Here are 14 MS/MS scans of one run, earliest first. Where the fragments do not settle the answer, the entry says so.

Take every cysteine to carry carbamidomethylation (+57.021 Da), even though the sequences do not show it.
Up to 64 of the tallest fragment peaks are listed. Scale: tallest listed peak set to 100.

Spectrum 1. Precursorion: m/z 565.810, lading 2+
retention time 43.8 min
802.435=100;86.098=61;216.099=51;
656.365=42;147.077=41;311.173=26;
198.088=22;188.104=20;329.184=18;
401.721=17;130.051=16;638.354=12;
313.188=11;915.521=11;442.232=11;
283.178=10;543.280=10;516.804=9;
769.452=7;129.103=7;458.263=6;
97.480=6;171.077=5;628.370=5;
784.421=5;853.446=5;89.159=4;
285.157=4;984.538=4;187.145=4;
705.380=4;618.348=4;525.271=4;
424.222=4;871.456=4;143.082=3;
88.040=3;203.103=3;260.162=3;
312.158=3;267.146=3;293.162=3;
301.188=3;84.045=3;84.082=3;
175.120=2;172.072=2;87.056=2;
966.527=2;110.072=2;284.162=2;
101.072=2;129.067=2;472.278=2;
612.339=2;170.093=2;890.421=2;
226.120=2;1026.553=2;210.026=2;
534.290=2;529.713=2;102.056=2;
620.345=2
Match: NTLPSKETIQ
P(correct): 98%
Modifications: none | Calculated mass: 1129.5979 Da | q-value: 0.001 | Residues the ladder does not order: N1-T2, K6-T8
Peak labels:
147.08  y1
260.16  y2
618.35  y5
705.38  y6
802.44  y7
401.72  y7^2
915.52  y8
458.26  y8^2
216.10  b2
329.18  b3
871.46  b8
984.54  b9
129.07  y1-H2O
130.05  y1-NH3
784.42  y7-H2O
198.09  b2-H2O
311.17  b3-H2O
312.16  b3-NH3
853.45  b8-H2O
966.53  b9-H2O
87.06  a1
188.10  a2
301.19  a3
313.19  int(PSK)
442.23  int(PSKE)
472.28  int(KETI)
543.28  int(PSKET)
656.37  int(PSKETI)
84.05  imm E-H2O
84.08  imm K-NH3
86.10  imm L/I
101.07  imm Q
102.06  imm E

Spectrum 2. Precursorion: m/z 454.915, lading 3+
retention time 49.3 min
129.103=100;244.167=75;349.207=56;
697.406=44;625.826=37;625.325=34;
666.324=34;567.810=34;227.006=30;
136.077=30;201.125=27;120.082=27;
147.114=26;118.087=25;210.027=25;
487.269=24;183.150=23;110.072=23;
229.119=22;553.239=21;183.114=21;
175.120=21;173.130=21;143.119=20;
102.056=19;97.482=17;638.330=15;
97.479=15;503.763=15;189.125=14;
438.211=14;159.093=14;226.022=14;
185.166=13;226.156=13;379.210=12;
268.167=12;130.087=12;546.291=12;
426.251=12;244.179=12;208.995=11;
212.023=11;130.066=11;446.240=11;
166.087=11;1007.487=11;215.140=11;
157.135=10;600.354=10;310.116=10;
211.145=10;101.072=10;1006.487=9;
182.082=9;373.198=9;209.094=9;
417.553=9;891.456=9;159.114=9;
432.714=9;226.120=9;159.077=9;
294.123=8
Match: LDKDGHPLGWPK
P(correct): 99%
Modifications: none | Calculated mass: 1361.7092 Da | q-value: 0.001 | Residues the ladder does not order: D4-H6, G9-W10
Peak labels:
147.11  y1
244.17  y2
487.27  y4
600.35  y5
697.41  y6
349.21  y6^2
503.76  y9^2
567.81  y10^2
625.33  y11^2
229.12  b2
666.32  b6
129.10  y1-H2O
130.09  y1-NH3
226.16  y2-H2O
201.13  a2
638.33  a6
268.17  int(PLG)
310.12  int(DGH)
438.21  int(KDGH)
110.07  imm H
159.09  imm W
625.83  y11^2+i

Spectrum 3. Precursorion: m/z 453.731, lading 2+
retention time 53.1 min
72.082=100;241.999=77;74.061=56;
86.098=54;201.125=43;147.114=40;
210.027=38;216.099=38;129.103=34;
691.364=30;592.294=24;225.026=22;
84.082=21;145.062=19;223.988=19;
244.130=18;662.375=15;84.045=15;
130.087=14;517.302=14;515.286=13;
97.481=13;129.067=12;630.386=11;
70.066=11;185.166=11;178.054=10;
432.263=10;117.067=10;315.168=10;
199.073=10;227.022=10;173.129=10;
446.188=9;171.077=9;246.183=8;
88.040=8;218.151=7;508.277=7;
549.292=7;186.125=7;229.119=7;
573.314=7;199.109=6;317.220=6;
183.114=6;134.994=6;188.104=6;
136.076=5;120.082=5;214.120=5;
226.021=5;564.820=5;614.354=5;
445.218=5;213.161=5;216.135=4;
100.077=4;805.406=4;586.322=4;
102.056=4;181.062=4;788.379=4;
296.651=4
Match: TNVCWVK
P(correct): 99%
Modifications: only the fixed ones | Calculated mass: 905.4429 Da | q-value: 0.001 | Residues the ladder does not order: none
Peak labels:
147.11  y1
246.18  y2
432.26  y3
592.29  y4
296.65  y4^2
691.36  y5
805.41  y6
216.10  b2
315.17  b3
129.10  y1-H2O
130.09  y1-NH3
788.38  y6-NH3
199.07  b2-NH3
74.06  a1
188.10  a2
445.22  p-NH3^2
446.19  int(VCW)
72.08  imm V
84.08  imm K-NH3

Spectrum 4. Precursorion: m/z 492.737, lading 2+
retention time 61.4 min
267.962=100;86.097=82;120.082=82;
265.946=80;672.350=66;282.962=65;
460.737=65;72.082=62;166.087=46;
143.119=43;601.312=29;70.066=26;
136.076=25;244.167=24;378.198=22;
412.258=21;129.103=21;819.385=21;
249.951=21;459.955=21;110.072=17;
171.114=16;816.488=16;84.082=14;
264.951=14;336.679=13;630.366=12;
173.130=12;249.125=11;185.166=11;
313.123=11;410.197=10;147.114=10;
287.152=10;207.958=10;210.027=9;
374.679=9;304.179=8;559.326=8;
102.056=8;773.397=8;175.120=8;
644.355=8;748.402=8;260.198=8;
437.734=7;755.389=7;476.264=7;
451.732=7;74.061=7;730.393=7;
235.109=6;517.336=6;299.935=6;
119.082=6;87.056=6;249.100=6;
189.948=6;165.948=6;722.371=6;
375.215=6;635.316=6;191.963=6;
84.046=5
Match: FRAPEAM(ox)F
P(correct): 98%
Modifications: oxidation on M7 | Calculated mass: 983.4535 Da | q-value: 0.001 | Residues the ladder does not order: F1-R2, P4-E5
Peak labels:
166.09  y1
313.12  y2
304.18  b2
375.22  b3
601.31  b5
672.35  b6
336.68  b6^2
819.39  b7
410.20  b7^2
249.13  y2-CH4SO
773.40  y7-CH4SO
287.15  b2-NH3
755.39  b7-CH4SO
644.36  a6
460.74  p-CH4SO^2
70.07  imm P
84.05  imm E-H2O
102.06  imm E
120.08  imm F

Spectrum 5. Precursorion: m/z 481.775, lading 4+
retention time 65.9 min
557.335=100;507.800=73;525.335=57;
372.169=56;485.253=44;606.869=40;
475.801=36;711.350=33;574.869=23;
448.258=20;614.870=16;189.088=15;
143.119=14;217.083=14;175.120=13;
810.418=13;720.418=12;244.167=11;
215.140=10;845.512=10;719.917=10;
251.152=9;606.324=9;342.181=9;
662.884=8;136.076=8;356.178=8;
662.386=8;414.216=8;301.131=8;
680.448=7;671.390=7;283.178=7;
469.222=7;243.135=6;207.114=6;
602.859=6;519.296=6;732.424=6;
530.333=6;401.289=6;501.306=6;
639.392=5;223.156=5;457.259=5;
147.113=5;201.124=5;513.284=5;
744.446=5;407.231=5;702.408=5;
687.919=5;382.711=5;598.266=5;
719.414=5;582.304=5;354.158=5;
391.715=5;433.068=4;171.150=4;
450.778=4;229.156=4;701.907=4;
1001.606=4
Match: GYHIPELVNRPM(ox)LVLR isolated at M+1
P(correct): 80%
Next best: something else (20%)
Peak labels:
175.12  y1
744.45  y6
450.78  y7^2
507.80  y8^2
557.34  y9^2
810.42  b7
680.45  y6-CH4SO
475.80  y8-CH4SO^2
525.34  y9-CH4SO^2
414.22  int(YHI)
136.08  imm Y

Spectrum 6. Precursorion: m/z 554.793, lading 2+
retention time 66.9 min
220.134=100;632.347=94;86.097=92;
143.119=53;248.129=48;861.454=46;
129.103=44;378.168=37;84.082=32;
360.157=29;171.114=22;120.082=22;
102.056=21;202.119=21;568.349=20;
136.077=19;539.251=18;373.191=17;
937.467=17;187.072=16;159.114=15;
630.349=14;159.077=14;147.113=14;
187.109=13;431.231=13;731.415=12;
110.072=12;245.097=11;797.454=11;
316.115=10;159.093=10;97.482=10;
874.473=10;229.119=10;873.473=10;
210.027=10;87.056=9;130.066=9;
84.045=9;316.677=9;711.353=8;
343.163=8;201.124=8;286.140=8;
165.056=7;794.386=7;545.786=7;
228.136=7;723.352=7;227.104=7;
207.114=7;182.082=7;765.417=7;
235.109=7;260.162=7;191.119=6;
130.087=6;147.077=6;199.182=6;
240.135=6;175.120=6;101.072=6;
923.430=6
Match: GIGDLISSAM(ox)K isolated at M+1
P(correct): 60%
Next best: something else (40%)
Peak labels:
147.11  y1
539.25  y5
765.42  y7
937.47  y9
171.11  b2
228.14  b3
343.16  b4
129.10  y1-H2O
130.09  y1-NH3
873.47  y9-CH4SO
143.12  a2
286.14  int(IGD)
84.08  imm K-NH3
86.10  imm L/I
874.47  y9-CH4SO+i

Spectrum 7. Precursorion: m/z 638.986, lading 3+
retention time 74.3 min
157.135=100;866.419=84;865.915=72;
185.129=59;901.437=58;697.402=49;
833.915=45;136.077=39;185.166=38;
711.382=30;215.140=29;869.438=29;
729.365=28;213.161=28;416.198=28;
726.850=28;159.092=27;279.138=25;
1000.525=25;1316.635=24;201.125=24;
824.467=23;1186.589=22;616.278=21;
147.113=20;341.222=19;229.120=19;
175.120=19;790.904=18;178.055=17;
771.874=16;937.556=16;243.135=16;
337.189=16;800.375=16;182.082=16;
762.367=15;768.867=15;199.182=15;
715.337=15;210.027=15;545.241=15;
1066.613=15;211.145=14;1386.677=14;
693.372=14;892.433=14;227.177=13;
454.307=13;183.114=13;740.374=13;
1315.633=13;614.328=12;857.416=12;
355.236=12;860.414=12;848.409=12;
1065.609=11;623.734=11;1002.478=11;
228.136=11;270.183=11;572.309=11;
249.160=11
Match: IASTIGRDEGWLAEHM(ox)L
P(correct): 99%
Modifications: oxidation on M16 | Calculated mass: 1913.9305 Da | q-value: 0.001 | Residues the ladder does not order: S3-T4, G6-W11
Peak labels:
279.14  y2
416.20  y3
545.24  y4
616.28  y5
729.37  y6
715.34  y12^2
771.87  y13^2
865.92  y15^2
901.44  y16^2
185.13  b2
1186.59  b11
892.43  b16^2
215.14  y2-CH4SO
833.92  y15-CH4SO^2
869.44  y16-CH4SO^2
157.14  a2
159.09  imm W
866.42  y15^2+i

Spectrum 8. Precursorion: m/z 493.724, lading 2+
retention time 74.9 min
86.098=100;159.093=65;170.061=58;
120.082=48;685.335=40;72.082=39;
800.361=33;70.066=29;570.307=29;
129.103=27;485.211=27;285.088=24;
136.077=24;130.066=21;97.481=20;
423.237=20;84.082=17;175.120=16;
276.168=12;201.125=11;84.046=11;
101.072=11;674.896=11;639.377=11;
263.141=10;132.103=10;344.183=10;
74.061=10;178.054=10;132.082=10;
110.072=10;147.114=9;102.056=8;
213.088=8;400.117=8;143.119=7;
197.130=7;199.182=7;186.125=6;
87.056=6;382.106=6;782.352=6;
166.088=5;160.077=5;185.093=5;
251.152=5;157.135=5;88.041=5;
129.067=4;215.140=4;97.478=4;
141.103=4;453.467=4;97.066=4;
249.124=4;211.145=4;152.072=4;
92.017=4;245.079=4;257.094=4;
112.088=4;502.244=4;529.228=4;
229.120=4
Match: WDDFFTR
P(correct): 99%
Modifications: none | Calculated mass: 985.4294 Da | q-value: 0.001 | Residues the ladder does not order: none
Peak labels:
175.12  y1
276.17  y2
423.24  y3
570.31  y4
685.34  y5
800.36  y6
782.35  y6-H2O
485.21  p-NH3^2
74.06  imm T
88.04  imm D
112.09  imm R-NH3
120.08  imm F
159.09  imm W

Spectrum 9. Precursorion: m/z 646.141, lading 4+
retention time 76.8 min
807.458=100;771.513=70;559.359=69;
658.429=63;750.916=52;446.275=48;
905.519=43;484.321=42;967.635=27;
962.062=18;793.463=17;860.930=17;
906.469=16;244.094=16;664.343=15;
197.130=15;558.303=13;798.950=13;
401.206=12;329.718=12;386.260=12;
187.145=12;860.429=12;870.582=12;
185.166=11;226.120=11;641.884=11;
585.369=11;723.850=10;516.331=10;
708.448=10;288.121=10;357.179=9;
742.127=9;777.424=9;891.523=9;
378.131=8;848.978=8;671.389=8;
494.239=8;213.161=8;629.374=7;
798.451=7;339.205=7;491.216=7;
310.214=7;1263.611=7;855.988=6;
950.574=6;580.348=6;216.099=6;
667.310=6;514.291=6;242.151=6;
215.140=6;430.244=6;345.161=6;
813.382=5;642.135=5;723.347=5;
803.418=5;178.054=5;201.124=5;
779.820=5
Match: NELHGLLEKPQLAGIPVLVLGNKK isolated at M+1
P(correct): 99%
Modifications: none | Calculated mass: 2579.5163 Da | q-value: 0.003 | Residues the ladder does not order: N1-E2, G5-L6, P10-G14, G21-K24
Peak labels:
446.28  y4
559.36  y5
658.43  y6
329.72  y6^2
771.51  y7
386.26  y7^2
870.58  y8
967.64  y9
484.32  y9^2
516.33  y15^3
742.13  y21^3
779.82  y22^3
244.09  b2
357.18  b3
494.24  b4
664.34  b6
777.42  b7
906.47  b8
750.92  b14^2
807.46  b15^2
855.99  b16^2
905.52  b17^2
962.06  b18^2
798.45  b15-H2O^2
798.95  b15-NH3^2
216.10  a2
185.17  int(VL-CO)
197.13  int(PV)
213.16  int(VL)
226.12  int(PQ)
242.15  int(QL)
310.21  int(IPV)
339.21  int(PQL)
580.35  int(PQLAGI)

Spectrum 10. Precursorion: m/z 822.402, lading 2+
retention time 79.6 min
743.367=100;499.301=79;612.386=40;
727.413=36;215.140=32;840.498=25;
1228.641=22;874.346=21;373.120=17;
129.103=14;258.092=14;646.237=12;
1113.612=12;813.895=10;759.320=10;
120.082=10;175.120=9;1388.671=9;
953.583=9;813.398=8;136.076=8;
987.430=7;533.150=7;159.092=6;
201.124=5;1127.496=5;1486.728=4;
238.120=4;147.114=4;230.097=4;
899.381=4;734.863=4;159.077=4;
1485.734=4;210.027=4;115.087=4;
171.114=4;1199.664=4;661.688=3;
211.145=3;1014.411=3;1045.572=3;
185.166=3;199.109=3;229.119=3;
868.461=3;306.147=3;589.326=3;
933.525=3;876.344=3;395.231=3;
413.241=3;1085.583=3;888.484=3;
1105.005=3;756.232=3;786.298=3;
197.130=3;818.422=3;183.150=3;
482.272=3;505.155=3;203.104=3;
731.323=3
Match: GTPCDCLLDIPNLR
P(correct): 99%
Modifications: only the fixed ones | Calculated mass: 1642.7807 Da | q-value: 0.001 | Residues the ladder does not order: G1-T2, P11-L13
Peak labels:
175.12  y1
499.30  y4
612.39  y5
727.41  y6
840.50  y7
953.58  y8
1113.61  y9
1228.64  y10
1388.67  y11
1485.73  y12
743.37  y12^2
159.08  b2
482.27  y4-NH3
238.12  b3-H2O
786.30  b7-H2O
899.38  b8-H2O
1014.41  b9-H2O
1127.50  b10-H2O
813.40  p-H2O^2
813.90  p-NH3^2
171.11  int(TP-CO)
183.15  int(IP-CO)
199.11  int(TP)
201.12  int(LD-CO)
211.15  int(IP)
229.12  int(LD)
230.10  int(PC-CO)
258.09  int(PC)
373.12  int(PCD)
533.15  int(PCDC)
646.24  int(PCDCL)
759.32  int(PCDCLL)
1486.73  y12+i

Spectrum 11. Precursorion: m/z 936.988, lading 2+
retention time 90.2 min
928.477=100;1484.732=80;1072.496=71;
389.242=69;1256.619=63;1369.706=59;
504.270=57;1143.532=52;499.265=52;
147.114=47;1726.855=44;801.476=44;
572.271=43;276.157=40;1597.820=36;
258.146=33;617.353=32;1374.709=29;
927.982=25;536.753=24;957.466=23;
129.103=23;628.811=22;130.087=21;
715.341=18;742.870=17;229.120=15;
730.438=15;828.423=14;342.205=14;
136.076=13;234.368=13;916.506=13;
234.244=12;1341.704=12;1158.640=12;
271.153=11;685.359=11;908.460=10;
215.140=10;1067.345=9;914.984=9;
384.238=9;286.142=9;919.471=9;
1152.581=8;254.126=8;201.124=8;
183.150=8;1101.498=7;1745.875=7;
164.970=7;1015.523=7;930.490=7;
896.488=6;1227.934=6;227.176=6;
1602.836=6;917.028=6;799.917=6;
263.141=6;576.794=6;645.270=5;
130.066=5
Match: NRLN(deam)SELEDALIDLEK
P(correct): 98%
Modifications: deamidation on N4 | Calculated mass: 1871.9476 Da | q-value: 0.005 | Residues the ladder does not order: N1-R2, S5-E6
Peak labels:
147.11  y1
276.16  y2
389.24  y3
504.27  y4
617.35  y5
730.44  y6
801.48  y7
916.51  y8
1158.64  y10
1374.71  y12
271.15  b2
384.24  b3
499.27  b4
715.34  b6
828.42  b7
957.47  b8
1072.50  b9
536.75  b9^2
1143.53  b10
572.27  b10^2
1256.62  b11
628.81  b11^2
1369.71  b12
685.36  b12^2
1484.73  b13
742.87  b13^2
1597.82  b14
1726.86  b15
129.10  y1-H2O
130.09  y1-NH3
258.15  y2-H2O
254.13  b2-NH3
1341.70  a12
927.98  p-H2O^2
928.48  p-NH3^2
201.12  int(LN(deam)-CO)
227.18  int(LI)
229.12  int(LN(deam))
342.21  int(LID)

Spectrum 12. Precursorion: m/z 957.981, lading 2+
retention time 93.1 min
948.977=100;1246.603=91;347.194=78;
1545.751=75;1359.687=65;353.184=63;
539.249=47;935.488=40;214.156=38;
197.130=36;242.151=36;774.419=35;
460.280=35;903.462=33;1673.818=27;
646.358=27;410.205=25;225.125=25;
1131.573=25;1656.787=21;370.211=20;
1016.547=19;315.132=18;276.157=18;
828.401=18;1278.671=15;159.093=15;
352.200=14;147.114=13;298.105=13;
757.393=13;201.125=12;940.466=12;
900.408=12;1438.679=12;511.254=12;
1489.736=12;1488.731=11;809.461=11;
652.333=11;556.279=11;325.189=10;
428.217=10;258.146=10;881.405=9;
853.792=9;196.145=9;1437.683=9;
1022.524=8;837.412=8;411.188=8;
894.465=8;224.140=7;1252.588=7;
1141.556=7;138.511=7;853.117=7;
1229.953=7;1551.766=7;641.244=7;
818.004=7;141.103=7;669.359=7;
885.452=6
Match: QLQGEIDDLEQWIAEK
P(correct): 99%
Modifications: none | Calculated mass: 1913.9371 Da | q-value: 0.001 | Residues the ladder does not order: Q1-L2
Peak labels:
147.11  y1
276.16  y2
347.19  y3
460.28  y4
646.36  y5
774.42  y6
903.46  y7
1016.55  y8
1131.57  y9
1246.60  y10
1359.69  y11
1488.73  y12
1545.75  y13
1673.82  y14
837.41  y14^2
242.15  b2
370.21  b3
556.28  b5
669.36  b6
258.15  y2-H2O
757.39  y6-NH3
885.45  y7-H2O
1656.79  y14-NH3
828.40  y14-H2O^2
224.14  b2-H2O
225.13  b2-NH3
352.20  b3-H2O
353.18  b3-NH3
410.21  b4-NH3
539.25  b5-NH3
652.33  b6-NH3
881.41  b8-H2O
1437.68  b12-H2O
214.16  a2
948.98  p-H2O^2
315.13  int(QGE)
428.22  int(LQGE)
159.09  imm W
1438.68  b12-H2O+i
1489.74  y12+i

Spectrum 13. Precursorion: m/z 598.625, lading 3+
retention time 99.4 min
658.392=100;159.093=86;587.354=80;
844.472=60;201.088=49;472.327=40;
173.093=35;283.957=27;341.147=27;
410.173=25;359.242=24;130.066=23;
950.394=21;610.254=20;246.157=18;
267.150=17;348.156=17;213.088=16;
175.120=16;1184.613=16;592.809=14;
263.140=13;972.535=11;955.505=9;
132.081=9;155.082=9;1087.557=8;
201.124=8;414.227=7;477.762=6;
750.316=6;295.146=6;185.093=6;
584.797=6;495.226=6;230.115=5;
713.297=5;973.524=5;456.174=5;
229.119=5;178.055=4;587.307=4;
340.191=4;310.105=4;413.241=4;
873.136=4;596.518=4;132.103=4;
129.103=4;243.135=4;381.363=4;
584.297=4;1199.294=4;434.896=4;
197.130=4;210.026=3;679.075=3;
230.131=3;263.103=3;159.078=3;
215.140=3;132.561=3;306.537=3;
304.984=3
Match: AEFFN(deam)PDQWADLLAR
P(correct): 90%
Modifications: deamidation on N5 | Calculated mass: 1792.8420 Da | Residues the ladder does not order: A1-E2
Peak labels:
175.12  y1
246.16  y2
359.24  y3
472.33  y4
587.35  y5
658.39  y6
844.47  y7
972.54  y8
1087.56  y9
1184.61  y10
592.81  y10^2
201.09  b2
348.16  b3
495.23  b4
610.25  b5
950.39  b8
414.23  y7-NH3^2
955.51  y8-NH3
477.76  y8-H2O^2
584.30  y10-NH3^2
173.09  a2
185.09  int(N(deam)P-CO)
201.12  int(DL-CO)
213.09  int(N(deam)P)
229.12  int(DL)
263.10  int(FN(deam))
267.15  int(FF-CO)
295.15  int(FF)
341.15  int(PDQ)
410.17  int(FFN(deam))
413.24  int(ADLL)
456.17  int(N(deam)PDQ)
713.30  int(PDQWAD)
159.09  imm W

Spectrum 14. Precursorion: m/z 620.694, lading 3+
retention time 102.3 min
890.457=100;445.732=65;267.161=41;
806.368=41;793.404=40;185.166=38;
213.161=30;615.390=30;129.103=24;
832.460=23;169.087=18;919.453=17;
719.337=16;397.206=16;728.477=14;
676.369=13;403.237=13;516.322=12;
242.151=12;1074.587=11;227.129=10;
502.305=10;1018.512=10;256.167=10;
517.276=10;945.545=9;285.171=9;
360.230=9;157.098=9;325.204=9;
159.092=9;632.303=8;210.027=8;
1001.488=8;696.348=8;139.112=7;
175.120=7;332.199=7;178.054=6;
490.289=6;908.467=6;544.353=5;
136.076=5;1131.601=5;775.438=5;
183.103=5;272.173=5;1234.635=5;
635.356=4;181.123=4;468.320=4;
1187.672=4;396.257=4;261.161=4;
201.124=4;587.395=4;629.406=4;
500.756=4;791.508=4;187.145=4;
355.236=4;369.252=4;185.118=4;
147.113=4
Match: IVFLAAILQPPFYNPR isolated at M+1
P(correct): 99%
Modifications: none | Calculated mass: 1858.0505 Da | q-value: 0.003 | Residues the ladder does not order: I1-V2, L4-A5, F12-N14
Peak labels:
175.12  y1
272.17  y2
696.35  y5
793.40  y6
397.21  y6^2
890.46  y7
445.73  y7^2
1018.51  y8
1131.60  y9
213.16  b2
360.23  b3
544.35  b5
615.39  b6
728.48  b7
1001.49  y8-NH3
185.17  a2
587.40  a6
242.15  int(LQ)
256.17  int(LAA)
261.16  int(FL)
332.20  int(FLA)
355.24  int(ILQ)
369.25  int(LAAI)
403.24  int(FLAA)
136.08  imm Y

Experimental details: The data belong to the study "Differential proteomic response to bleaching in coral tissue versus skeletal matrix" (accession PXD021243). Experimental condition: organism: Montipora capitata; material: skeletal matrix; treatment: non-bleached. The peptides result from digestion with trypsin. Spectra were acquired by HCD fragmentation; the instrument was Q Exactive.